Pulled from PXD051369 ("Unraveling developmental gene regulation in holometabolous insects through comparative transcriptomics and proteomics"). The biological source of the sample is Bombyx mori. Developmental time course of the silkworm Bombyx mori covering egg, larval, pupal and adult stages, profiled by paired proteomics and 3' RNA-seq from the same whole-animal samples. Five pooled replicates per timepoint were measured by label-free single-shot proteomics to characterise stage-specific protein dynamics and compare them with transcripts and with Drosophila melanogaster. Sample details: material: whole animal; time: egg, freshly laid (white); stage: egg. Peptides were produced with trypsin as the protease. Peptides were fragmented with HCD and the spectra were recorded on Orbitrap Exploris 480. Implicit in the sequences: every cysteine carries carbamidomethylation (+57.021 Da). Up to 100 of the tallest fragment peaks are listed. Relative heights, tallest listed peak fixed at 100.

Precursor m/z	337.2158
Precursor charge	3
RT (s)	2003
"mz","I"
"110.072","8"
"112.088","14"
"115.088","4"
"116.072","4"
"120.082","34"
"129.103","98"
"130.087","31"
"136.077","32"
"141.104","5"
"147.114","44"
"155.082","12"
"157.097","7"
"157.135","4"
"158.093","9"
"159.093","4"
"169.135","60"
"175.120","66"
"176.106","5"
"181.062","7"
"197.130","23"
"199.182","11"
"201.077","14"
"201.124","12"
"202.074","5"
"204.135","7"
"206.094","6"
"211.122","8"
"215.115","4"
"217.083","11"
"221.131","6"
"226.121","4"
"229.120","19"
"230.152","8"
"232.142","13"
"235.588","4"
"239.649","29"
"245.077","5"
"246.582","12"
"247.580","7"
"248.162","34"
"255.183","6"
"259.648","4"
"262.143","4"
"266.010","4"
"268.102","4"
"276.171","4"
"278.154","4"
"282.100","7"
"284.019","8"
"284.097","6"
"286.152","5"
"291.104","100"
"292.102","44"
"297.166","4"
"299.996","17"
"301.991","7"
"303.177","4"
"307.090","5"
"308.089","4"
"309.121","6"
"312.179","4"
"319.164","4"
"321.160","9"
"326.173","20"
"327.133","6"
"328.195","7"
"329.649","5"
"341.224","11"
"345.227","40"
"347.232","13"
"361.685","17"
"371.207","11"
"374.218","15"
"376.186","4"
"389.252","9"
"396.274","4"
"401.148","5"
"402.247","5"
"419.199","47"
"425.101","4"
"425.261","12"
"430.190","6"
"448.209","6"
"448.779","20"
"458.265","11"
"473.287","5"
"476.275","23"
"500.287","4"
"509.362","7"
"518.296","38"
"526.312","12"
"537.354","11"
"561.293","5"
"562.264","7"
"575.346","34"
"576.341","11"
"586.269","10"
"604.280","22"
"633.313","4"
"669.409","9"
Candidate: LARPVVAQR (prob. 0.90)
Chemical formula: C44H80N16O11; Monoisotopic mass: 1008.6192 Da; Error: +6.3 ppm; Matched intensity: 15%; Backbone bonds with an ion: 6 of 8; Protein's organism: Bombyx mori; Observed mass: 1008.626 Da
Annotated peaks:
y1: 175.120
y2: 303.177
y3: 374.218
y4: 473.287
y6: 669.409
y8++: 448.779
b5: 537.354
y1-NH3: 158.093
y2-NH3: 286.152
b7-H2O++: 345.227
a2: 157.135
a5: 509.362
imm(R-NH3): 112.088